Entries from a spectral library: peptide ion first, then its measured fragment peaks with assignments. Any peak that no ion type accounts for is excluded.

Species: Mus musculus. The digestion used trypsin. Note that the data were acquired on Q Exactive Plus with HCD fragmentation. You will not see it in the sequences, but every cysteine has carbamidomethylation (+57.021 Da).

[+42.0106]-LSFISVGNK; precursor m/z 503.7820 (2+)
BEGIN PEAKS
(72.081, 22) = Imm-V
(84.081, 11) = Imm-K-NH3
(86.097, 56) = Imm-L/I
(87.056, 1) = Imm-N
(120.081, 33) = Imm-F
(128.107, 100) = a1
(129.102, 26) = y1-H2O
(130.086, 5) = y1-NH3
(147.113, 9) = y1
(159.113, 3) = int(SV-CO)
(173.128, 1) = int(IS-CO)
(183.112, 1) = int(IS-H2O)
(187.107, 4) = int(SV)
(201.123, 8) = int(IS)
(207.112, 14) = int(SF-CO)
(215.138, 24) = a2
(225.123, 30) = b2-H2O
(235.106, 6) = int(SF)
(243.133, 17) = b2
(244.129, 4) = y2-NH3
(261.156, 12) = y2
(301.150, 3) = y3-NH3
(318.176, 24) = y3
(330.180, 4) = int(SFI-H2O)
(348.192, 4) = int(SFI)
(358.173, 3) = int(SVGN)
(372.191, 9) = b3-H2O
(390.206, 2) = b3
(400.221, 1) = y4-NH3
(417.248, 11) = y4
(435.222, 1) = int(SFIS)
(486.262, 2) = y5-H2O
(617.360, 23) = y6
(764.427, 27) = y7
(851.458, 15) = y8
END PEAKS
Match confidence: 85%